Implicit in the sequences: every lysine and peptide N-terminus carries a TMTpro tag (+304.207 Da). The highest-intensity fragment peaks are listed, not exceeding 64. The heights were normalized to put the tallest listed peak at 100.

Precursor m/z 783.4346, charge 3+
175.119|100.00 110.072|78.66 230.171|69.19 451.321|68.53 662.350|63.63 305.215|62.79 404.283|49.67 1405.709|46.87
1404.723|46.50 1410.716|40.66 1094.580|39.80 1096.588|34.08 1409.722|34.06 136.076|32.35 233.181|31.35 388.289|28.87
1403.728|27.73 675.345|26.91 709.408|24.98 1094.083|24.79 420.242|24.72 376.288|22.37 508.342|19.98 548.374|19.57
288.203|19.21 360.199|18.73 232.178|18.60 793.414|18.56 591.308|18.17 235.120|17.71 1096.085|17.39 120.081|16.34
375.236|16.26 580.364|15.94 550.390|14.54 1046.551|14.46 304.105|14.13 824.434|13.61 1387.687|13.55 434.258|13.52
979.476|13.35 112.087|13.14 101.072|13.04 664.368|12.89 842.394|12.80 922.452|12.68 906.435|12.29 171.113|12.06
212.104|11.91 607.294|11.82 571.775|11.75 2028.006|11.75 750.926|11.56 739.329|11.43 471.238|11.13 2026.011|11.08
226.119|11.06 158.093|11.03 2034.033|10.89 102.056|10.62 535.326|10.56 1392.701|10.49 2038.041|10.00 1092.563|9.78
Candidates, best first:
1) VMEEEGLKDEEK (0.99)
Bonds covered: 11 of 11 | From protein: Serine/threonine-protein kinase 38 (Stk38, Q91VJ4) | Residues: 51-62 | Protein's organism: Mus musculus
Fragment matches: [(102.056, "imm. E"), (305.215, "tag ion"), (376.288, "a1"), (404.283, "b1"), (451.321, "y1"), (535.326, "b2"), (580.364, "y2"), (664.368, "b3"), (709.408, "y3"), (793.414, "b4"), (824.434, "y4"), (922.452, "b5"), (979.476, "b6"), (1092.563, "b7")]

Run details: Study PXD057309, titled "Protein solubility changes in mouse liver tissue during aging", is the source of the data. The sample comes from Mus musculus. Proteins were subjected to digestion with trypsin. Spectra were recorded on Orbitrap Exploris 480 using HCD fragmentation.